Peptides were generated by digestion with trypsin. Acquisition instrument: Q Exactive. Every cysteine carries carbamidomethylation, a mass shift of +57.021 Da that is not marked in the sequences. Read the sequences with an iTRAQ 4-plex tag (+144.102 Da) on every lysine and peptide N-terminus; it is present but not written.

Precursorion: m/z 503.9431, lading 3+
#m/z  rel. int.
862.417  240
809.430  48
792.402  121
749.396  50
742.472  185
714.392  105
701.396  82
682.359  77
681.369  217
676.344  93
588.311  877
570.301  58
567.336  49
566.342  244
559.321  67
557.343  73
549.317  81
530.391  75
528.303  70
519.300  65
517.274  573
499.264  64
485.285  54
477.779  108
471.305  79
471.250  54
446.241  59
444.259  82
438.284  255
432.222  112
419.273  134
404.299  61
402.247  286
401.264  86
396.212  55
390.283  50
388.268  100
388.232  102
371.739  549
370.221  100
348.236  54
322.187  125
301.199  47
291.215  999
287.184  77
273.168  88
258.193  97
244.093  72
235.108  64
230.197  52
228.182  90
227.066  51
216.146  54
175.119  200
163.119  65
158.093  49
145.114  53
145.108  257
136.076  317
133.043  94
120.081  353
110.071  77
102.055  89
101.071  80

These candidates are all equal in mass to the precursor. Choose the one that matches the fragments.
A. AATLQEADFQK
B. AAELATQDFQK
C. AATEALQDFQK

C fits best. Matches (b and y ions) = 7 for A, 8 for B and 11 for C.

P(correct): 99%
Peak annotations: y1 291.215, y2 419.273, y3 566.342, y4 681.369, y5 809.430, b1 216.146, b2 287.184, b3 388.232, b4 517.274, b5 588.311, b6 701.396, y2-H2O 401.264, y2-NH3 402.247, y3-NH3 549.317, y5-NH3 792.402, y5-H2O^2 396.212, b3-H2O 370.221, b4-H2O 499.264, b5-H2O 570.301, QD internal 244.093, Q immonium 101.071, E immonium 102.055, F immonium 120.081, tag ion 145.108